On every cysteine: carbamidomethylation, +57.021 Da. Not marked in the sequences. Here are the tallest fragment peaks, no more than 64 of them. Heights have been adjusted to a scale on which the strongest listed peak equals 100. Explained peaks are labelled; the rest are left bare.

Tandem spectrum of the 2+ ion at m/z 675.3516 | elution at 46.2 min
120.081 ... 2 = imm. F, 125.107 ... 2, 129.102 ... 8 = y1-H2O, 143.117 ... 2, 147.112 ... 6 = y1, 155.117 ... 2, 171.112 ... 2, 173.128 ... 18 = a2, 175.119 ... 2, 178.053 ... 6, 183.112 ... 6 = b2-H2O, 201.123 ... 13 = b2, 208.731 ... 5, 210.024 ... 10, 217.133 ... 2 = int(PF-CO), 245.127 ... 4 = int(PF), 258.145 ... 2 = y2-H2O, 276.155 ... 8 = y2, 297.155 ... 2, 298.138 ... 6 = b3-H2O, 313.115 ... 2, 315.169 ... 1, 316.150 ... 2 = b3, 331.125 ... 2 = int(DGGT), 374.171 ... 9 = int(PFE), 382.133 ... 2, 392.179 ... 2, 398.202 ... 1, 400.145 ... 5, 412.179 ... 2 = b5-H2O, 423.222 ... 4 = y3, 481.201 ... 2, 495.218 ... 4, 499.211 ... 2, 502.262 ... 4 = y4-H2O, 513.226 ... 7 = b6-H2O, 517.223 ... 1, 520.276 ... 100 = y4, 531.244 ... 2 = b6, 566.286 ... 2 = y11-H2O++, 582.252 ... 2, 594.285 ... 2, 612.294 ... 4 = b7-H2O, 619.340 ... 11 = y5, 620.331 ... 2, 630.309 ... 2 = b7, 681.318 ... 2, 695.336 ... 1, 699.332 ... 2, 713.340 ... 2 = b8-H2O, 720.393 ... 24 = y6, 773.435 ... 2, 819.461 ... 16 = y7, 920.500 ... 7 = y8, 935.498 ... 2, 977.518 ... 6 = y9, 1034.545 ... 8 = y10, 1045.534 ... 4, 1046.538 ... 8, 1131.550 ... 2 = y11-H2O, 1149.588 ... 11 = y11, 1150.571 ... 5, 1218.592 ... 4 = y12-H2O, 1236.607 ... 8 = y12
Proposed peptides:
1. LSDGGTVTVPFEK 0.99
Chemical formula: C60H96N14O21; Precursor mass error: +0.9 ppm; Share of listed intensity explained: 78%; Cleavages seen: 12 of 12; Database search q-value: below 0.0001; Protein match: PhnB protein (RAM_15430, A0A9R0U896); Protein's organism: Amycolatopsis mediterranei; Observed mass: 1348.689 Da; Order not shown by the fragments: none

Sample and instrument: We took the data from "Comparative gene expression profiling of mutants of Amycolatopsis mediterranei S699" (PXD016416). The sample comes from Amycolatopsis mediterranei S699. Recorded for this sample: material: cells. Enzyme used for proteolysis: trypsin. Analysis was carried out on Q Exactive.